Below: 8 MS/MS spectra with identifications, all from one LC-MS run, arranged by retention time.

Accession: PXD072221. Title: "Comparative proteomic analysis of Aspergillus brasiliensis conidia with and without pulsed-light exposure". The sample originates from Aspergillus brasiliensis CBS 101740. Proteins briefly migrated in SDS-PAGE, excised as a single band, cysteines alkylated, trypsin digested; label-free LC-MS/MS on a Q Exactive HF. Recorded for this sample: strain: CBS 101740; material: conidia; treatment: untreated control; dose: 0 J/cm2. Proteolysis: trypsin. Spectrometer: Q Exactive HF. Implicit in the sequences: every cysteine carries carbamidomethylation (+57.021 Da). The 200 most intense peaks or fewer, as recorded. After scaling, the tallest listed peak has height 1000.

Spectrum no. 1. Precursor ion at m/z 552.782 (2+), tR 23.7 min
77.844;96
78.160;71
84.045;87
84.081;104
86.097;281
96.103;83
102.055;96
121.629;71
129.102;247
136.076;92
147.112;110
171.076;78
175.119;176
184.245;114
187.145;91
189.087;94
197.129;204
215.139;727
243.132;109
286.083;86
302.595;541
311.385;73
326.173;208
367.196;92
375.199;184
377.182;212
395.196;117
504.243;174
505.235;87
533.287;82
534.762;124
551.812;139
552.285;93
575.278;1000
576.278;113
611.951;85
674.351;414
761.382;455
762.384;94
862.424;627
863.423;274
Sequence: ELTSVAEAER (firm)
Modifications: none; Share of listed intensity explained: 63%; Source protein: Carbamoyl phosphate synthase arginine-specific large chain, mitochondrial (ASPBRDRAFT_126460, A0A1L9UJQ2); Species: Aspergillus brasiliensis; Precursor neutral mass: 1103.549 Da; Order not fixed by the main ion series: E1-L2, A8-E9
Ions assigned: 84.045 = imm(E-H2O), 86.097 = imm(L/I), 102.055 = a1, 171.076 = internal TS-H2O, 175.119 = y1, 189.087 = internal TS, 215.139 = a2, 243.132 = b2, 326.173 = b3-H2O, 375.199 = y3, 504.243 = y4, 575.278 = y5, 576.278 = y5 isotope, 674.351 = y6, 761.382 = y7, 762.384 = y7 isotope, 862.424 = y8, 863.423 = y8 isotope

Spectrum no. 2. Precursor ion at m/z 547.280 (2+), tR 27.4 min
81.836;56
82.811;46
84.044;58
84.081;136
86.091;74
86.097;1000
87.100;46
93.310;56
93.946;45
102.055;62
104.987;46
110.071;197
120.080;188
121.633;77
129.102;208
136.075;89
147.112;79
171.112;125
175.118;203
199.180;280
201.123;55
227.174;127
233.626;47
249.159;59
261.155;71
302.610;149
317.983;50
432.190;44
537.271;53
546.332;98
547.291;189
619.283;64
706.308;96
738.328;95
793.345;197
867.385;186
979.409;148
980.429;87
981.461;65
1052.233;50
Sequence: ILESNFENK (firm)
Modifications: none; Share of listed intensity explained: 52%; Source protein: Isocitrate lyase (ASPBRDRAFT_39774, A0A1L9USA5); Species: Aspergillus brasiliensis; Precursor neutral mass: 1092.545 Da; Order not fixed by the main ion series: S4-N5, F6-E7
Ions assigned: 84.044 = imm(E-H2O), 84.081 = imm(K-NH3), 86.097 = imm(L/I), 87.100 = imm(L/I) isotope, 102.055 = imm(E), 120.080 = imm(F), 129.102 = y1-H2O, 147.112 = y1, 199.180 = a2, 227.174 = b2, 261.155 = y2, 537.271 = y4, 738.328 = y6, 867.385 = y7
Looks chimeric with: LGESSWEER/2 at m/z 546.75, with 171.112 = b2, 175.118 = y1, 619.283 = y4, 706.308 = y5, 793.345 = y6, 979.409 = y8

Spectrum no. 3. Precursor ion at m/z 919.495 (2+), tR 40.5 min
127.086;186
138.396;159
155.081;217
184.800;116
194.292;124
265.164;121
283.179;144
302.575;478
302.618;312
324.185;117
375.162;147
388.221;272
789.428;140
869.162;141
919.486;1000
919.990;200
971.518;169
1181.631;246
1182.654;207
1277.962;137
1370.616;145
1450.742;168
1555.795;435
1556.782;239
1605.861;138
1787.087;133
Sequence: GPKPYNPIVQLQDGPSK (good)
Modifications: none; Share of listed intensity explained: 56%; Source protein: Carrier domain-containing protein (ASPBRDRAFT_131188, A0A1L9UCM5); Species: Aspergillus brasiliensis; Precursor neutral mass: 1836.975 Da; Order not fixed by the main ion series: G1-P2, P4-N6, P7-I8, V9-D13, G14-K17
Ions assigned: 127.086 = a2, 155.081 = b2, 265.164 = b3-H2O, 283.179 = b3, 375.162 = internal PYN, 388.221 = y4, 919.486 = p 2+, 919.990 = p 2+ isotope, 971.518 = y9, 1181.631 = y11, 1450.742 = b13, 1555.795 = y14

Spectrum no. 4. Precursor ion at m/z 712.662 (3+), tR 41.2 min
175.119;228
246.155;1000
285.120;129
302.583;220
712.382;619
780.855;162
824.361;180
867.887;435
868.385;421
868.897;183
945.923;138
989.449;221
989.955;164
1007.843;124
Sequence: SASGVSSIVEEDDDDRLDAR (good)
Modifications: none; Share of listed intensity explained: 65%; Source protein: Vacuolar protein sorting-associated protein 17 (ASPBRDRAFT_46828, A0A1L9UAB8); Species: Aspergillus brasiliensis; Precursor neutral mass: 2134.964 Da; Order not fixed by the main ion series: S1-A2, S3-V5, I8-D18
Ions assigned: 175.119 = y1, 246.155 = y2, 285.120 = b4-H2O, 780.855 = y13 2+, 867.887 = y15 2+, 868.385 = y15 2+ isotope, 989.449 = y18 2+, 989.955 = y18 2+ isotope

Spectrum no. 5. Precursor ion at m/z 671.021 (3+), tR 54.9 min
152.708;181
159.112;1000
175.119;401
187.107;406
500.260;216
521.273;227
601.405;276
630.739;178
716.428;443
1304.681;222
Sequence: SVAGYKTPYDNVDTVLIR (good)
Modifications: none; Share of listed intensity explained: 77%; Source protein: Isocitrate dehydrogenase [NAD] subunit 2, mitochondrial (ASPBRDRAFT_511333, A0A1L9UPW0); Species: Aspergillus brasiliensis; Precursor neutral mass: 2010.041 Da; Order not fixed by the main ion series: S1-V2, A3-T7, P8-V12, T14-I17
Ions assigned: 159.112 = a2, 175.119 = y1, 187.107 = b2, 601.405 = y5, 716.428 = y6, 1304.681 = y11

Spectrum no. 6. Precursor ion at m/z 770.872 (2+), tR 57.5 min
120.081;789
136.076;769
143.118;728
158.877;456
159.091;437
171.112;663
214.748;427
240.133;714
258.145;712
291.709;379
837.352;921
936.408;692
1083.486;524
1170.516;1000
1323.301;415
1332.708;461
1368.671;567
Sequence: GLSISFVSTEEDEK (good)
Modifications: none; Share of listed intensity explained: 63%; Source protein: ATP-dependent RNA helicase SUB2 (ASPBRDRAFT_129965, A0A1L9UE91); Species: Aspergillus brasiliensis; Precursor neutral mass: 1539.729 Da; Order not fixed by the main ion series: G1-L2, S8-K14
Ions assigned: 120.081 = imm(F), 143.118 = a2, 171.112 = b2, 240.133 = b3-H2O, 258.145 = b3, 837.352 = y7, 936.408 = y8, 1083.486 = y9, 1170.516 = y10

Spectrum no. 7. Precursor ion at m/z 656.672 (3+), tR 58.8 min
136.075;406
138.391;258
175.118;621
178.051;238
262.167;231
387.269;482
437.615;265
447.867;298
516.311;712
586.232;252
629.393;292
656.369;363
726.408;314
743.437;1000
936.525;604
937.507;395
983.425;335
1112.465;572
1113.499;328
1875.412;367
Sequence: SSLSHQDLDELNIEIVR (good)
Modifications: none; Share of listed intensity explained: 52%; Source protein: V-type proton ATPase subunit (ASPBRDRAFT_203601, A0A1L9UW14); Species: Aspergillus brasiliensis; Precursor neutral mass: 1966.994 Da; Order not fixed by the main ion series: S1-D9, I15-V16
Ions assigned: 175.118 = y1, 387.269 = y3, 516.311 = y4, 629.393 = y5, 726.408 = y6-NH3, 743.437 = y6, 983.425 = b9, 1112.465 = b10

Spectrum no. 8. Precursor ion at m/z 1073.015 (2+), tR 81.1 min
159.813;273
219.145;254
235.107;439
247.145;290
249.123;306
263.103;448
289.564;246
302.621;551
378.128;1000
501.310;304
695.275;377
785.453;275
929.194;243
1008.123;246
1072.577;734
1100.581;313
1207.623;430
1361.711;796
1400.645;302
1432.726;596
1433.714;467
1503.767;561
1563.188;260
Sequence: DFDYTAAFNSLDYYALKK (good)
Modifications: none; Share of listed intensity explained: 49%; Source protein: Catalase-peroxidase (katG, A0A1L9UU10); Species: Aspergillus brasiliensis; Precursor neutral mass: 2144.015 Da; Order not fixed by the main ion series: D1-F2, Y4-T5, F8-N9, S10-D12, Y13-K18
Ions assigned: 235.107 = a2, 263.103 = b2, 378.128 = b3, 695.275 = b6-H2O, 785.453 = y6, 1100.581 = y9, 1361.711 = y11, 1432.726 = y12, 1503.767 = y13